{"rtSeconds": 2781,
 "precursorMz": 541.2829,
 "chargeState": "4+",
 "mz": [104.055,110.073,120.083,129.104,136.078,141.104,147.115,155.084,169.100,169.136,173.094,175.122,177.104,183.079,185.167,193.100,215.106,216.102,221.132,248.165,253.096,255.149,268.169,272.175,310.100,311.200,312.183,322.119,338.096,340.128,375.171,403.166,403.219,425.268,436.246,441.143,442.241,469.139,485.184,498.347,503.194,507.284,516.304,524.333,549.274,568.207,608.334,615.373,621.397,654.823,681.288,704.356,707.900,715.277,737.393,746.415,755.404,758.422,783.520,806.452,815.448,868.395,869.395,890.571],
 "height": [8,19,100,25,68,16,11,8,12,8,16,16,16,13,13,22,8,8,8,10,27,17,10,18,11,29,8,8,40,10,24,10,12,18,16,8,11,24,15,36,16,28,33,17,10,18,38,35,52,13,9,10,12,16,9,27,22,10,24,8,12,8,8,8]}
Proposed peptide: DHSYPDPTKVPAVFTASTTK
ID confidence: 0.99
Modifications: none
Molecular formula: C97H148N24O32
Calculated monoisotopic mass: 2161.0691 Da
Cleavages seen: 11 of 19
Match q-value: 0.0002
Protein match: D-alanine aminotransferase (dat, A0A7Z8CYZ4)
Location: 100-119
Observed mass: 2161.102 Da
Peaks accounted for: 147.115 = y1, 248.165 = y2, 436.246 = y4, 507.284 = y5, 608.334 = y6, 755.404 = y7, 253.096 = b2, 340.128 = b3, 503.194 = b4, 715.277 = b6, 654.823 = b12^2, 704.356 = b13^2, 129.104 = y1-18, 737.393 = y7-18, 322.119 = b3-18, 485.184 = b4-18, 268.169 = internal VPA, 110.073 = immonium H, 120.083 = immonium F, 136.078 = immonium Y

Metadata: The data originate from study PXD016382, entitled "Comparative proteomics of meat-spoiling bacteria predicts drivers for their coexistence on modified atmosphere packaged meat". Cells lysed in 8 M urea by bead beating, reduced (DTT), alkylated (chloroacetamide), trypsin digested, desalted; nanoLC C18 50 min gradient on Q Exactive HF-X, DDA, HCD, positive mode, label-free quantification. The sample: material: bacterial cells; medium: meat simulation medium; time: exponential growth phase. Peptides were produced with trypsin as the protease. Spectra from Q Exactive HF-X, fragmentation method HCD.